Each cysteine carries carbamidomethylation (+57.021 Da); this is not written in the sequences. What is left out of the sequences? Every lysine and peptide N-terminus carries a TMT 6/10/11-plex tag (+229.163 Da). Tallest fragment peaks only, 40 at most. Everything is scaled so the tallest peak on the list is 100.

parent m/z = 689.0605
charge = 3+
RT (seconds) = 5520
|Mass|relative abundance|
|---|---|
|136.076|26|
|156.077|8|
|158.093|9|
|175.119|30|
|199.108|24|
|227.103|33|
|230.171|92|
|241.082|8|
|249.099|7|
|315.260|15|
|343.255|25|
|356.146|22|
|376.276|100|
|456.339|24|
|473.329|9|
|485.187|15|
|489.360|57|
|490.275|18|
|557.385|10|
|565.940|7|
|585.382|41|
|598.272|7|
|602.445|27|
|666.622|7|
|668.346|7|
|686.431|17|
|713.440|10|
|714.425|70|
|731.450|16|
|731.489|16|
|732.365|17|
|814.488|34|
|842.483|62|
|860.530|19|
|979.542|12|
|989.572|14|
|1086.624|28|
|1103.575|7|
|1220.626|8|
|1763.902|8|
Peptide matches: {"LIQ(deam)EQHPEEELIK": "99%"}
PTMs: deamidation on Q3
Molecular formula: C87[13C]8H155N19[15N]2O29
Share of listed intensity explained: 83%
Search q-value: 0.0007
Species: Mus musculus
Observed mass: 2064.160 Da
Annotated peaks:
int. PE-CO 199.108
int. PE 227.103
tag ion 230.171
a1 315.260
b1 343.255
int. PEE 356.146
y1 376.276
b2 456.339
int. PEEE 485.187
y2 489.360
b6²⁺ 490.275
a3 557.385
b3 585.382
int. PEEEL 598.272
y3 602.445
a4 686.431
b4 714.425
y4 731.489
b10²⁺ 732.365
a5 814.488
b5 842.483
y5 860.530
b6 979.542
y6 989.572
y7 1086.624

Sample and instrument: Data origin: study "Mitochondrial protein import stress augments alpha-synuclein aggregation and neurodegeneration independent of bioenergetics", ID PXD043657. This one is from Mus musculus. Experimental condition: material: spinal cord, Triton X-100 insoluble fraction; extract: 0.5% Triton X-100 insoluble fraction. The digestion used trypsin. Source instrument: Orbitrap Fusion Lumos.